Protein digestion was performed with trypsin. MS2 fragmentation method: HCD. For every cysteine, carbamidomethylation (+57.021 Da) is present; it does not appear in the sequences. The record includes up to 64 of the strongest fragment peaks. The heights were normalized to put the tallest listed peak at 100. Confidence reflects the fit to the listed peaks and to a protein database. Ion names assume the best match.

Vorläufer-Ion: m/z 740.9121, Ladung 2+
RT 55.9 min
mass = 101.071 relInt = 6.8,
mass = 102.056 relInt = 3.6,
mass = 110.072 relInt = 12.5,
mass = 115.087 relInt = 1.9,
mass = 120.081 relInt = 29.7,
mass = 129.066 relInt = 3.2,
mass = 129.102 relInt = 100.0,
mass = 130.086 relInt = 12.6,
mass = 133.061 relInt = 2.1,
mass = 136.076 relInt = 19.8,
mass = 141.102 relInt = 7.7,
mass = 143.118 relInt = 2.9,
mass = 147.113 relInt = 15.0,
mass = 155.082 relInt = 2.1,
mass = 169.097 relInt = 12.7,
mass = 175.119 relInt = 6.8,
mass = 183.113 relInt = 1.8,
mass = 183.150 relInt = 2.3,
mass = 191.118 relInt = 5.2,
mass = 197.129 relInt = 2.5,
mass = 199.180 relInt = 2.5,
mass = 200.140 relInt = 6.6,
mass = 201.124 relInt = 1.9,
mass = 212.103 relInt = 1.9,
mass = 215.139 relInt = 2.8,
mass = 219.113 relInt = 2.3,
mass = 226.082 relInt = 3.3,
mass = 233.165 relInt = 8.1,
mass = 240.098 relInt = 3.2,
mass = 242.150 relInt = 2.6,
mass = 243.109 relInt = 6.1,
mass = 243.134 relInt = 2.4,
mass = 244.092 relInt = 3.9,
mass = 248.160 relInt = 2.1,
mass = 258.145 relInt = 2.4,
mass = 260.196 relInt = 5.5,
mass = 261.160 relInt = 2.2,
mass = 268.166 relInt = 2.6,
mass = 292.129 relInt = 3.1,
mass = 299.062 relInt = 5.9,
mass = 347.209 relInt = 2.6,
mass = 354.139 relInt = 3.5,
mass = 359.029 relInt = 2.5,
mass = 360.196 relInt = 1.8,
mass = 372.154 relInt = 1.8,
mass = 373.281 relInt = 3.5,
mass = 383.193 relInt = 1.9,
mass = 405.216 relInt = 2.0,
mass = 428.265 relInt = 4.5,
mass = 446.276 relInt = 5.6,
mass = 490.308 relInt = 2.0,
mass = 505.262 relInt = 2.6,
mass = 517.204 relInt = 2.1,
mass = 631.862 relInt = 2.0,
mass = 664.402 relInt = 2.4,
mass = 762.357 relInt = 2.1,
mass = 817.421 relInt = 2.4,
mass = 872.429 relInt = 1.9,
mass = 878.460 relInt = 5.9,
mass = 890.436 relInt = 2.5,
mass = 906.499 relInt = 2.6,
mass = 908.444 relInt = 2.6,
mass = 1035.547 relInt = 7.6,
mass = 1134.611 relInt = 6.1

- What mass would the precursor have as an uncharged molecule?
  1479.810 Da, which is the difference m/z − 1.00728 multiplied by 2.

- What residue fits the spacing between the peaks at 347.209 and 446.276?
  The residue matching the gap of 99.067 is valine (V), residue mass 99.068.

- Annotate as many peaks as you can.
  Imm-Q 101.071
Imm-E 102.056
Imm-F 120.081
y1-H2O 129.102
y1-NH3 130.086
Imm-Y 136.076
y1 147.113
a2 191.118
b2 219.113
y2 260.196
b3 347.209
int(ENQ-H2O) 354.139
int(ENQ) 372.154
y3 373.281
int(YQL) 405.216
b4-H2O 428.265
b4 446.276
y10^2 631.862
y5 664.402
b7 817.421
y7 906.499
y8 1035.547
y9 1134.611

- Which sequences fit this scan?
  FAKVENQYQLLK
How sure: 99%

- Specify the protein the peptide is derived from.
  Inhibitor of nuclear factor kappa-B kinase-interacting protein (IKBIP, Q70UQ0), residues 69 to 80.

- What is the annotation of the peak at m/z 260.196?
  The identity of the m/z 260.196 peak is y2: the last 2 residues (LK), charge 1+.